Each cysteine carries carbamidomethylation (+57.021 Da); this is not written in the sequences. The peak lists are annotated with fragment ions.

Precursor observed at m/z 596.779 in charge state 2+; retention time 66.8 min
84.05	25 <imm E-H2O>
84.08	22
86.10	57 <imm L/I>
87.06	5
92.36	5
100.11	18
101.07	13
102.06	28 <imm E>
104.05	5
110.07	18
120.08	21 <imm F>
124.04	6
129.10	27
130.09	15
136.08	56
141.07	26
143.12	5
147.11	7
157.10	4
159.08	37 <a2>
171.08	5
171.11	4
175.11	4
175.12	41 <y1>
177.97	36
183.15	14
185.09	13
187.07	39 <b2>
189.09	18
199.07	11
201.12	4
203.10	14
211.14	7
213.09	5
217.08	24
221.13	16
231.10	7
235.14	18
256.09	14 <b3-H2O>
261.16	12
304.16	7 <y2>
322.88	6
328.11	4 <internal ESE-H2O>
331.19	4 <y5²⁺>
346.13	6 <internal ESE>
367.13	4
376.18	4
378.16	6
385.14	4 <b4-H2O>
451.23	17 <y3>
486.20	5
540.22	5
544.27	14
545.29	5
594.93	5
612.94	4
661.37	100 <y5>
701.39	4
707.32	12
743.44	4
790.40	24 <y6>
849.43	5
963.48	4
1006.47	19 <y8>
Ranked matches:
- GESEEPIFER: 99%
Monoisotopic mass: 1191.5408 Da
Matched intensity: 46%
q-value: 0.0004
Residues the ladder does not order: G1-E2, S3-E4, P6-I7

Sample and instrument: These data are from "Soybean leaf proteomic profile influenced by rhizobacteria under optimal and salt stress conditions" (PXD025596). The biological source of the sample is Glycine max. Enzyme used for proteolysis: trypsin. Tandem mass spectra were obtained on Q Exactive HF.